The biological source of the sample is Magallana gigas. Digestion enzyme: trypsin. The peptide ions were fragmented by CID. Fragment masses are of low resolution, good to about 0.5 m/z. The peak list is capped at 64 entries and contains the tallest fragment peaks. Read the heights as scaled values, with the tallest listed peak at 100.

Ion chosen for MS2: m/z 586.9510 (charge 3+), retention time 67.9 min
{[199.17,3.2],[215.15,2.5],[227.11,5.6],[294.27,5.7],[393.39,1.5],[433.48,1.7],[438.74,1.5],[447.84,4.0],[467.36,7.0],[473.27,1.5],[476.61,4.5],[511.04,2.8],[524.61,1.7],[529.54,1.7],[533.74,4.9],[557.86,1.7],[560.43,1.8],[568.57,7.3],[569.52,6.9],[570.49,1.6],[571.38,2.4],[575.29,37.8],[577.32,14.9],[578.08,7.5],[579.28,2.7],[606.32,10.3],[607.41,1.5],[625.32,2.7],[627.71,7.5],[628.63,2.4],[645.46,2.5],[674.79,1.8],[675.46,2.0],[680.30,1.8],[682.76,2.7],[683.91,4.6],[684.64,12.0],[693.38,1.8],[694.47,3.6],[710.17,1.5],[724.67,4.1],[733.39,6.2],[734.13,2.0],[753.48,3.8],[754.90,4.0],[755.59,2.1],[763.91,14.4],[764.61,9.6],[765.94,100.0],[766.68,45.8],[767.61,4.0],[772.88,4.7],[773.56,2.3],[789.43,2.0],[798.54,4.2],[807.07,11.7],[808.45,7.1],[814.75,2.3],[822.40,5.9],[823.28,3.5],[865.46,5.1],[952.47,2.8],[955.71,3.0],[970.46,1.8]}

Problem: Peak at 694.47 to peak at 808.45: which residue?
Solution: That is a gap of 113.98, so it matches asparagine (N) (residue mass 114.04).

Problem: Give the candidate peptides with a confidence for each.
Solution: LTYDISNSGNDWVFK
ID confidence: 0.99

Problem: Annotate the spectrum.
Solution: 215.15 (b2); 294.27 (y2); 447.84 (b8++); 577.32 (y10++); 606.32 (b5); 607.41 (b5 iso1); 683.91 (b12++); 694.47 (y5); 733.39 (b13++); 763.91 (y13-H2O++); 764.61 (y13-NH3++); 772.88 (y13++); 807.07 (b14++); 808.45 (y6); 865.46 (y7); 952.47 (y8)